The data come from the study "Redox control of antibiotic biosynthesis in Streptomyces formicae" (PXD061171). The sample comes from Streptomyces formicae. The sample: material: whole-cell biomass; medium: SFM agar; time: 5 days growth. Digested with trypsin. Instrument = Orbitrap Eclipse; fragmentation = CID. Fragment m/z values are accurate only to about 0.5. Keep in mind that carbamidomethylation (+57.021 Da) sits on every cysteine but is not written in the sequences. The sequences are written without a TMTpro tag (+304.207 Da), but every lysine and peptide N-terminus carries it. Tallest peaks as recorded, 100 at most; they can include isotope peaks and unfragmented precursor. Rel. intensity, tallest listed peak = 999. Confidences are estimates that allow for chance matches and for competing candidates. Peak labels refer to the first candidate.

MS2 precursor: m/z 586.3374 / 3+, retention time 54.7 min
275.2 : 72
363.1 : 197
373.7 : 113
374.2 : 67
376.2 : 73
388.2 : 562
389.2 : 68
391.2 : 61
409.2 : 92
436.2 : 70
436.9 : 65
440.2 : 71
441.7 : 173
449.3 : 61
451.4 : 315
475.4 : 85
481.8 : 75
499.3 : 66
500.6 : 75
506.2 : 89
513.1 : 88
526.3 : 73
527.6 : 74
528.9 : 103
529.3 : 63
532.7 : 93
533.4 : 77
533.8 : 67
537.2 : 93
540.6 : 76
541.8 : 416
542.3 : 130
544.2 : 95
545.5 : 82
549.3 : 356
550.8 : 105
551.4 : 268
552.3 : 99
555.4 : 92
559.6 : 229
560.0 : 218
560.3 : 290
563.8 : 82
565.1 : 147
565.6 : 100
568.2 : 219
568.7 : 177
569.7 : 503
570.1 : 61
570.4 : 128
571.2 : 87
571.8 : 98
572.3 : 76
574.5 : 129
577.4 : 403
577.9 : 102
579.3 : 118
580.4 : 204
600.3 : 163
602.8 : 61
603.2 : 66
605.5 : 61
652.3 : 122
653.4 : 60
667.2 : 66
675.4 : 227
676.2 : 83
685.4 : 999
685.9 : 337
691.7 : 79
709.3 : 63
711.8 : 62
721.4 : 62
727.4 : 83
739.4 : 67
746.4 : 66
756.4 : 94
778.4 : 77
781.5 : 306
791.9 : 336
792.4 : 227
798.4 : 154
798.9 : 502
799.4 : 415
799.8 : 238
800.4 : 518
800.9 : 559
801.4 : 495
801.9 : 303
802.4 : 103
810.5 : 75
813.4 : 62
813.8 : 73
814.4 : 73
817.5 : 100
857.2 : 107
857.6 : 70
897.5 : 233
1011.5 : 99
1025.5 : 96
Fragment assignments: {"388.2": "y4", "600.3": "y6 +PD", "1011.5": "y10", "506.2": "y10²⁺", "541.8": "y11²⁺ +A", "376.2": "b1 +A", "475.4": "b2 +V", "675.4": "b4 +AE", "746.4": "b5 +A", "817.5": "b6 +A", "579.3": "b9²⁺ +LAR", "685.4": "b11²⁺ +PD", "791.9": "b14²⁺ +AAA", "799.4": "b6-H2O", "756.4": "y7 or b13²⁺", "389.2": "y4 13C", "676.2": "b4 13C"}
Candidates: {"AVAEAALARPDAAAR": "99%"}
Mods: only the fixed ones | Calculated mass: 1755.9916 Da | Precursor mass error: -0.7 ppm | Matched intensity: 24% | Bond coverage: 8 of 14 | Species: Streptomyces formicae | Neutral mass: 1755.990 Da | Stretches of unproven order: A3-E4, L7-R9, P10-D11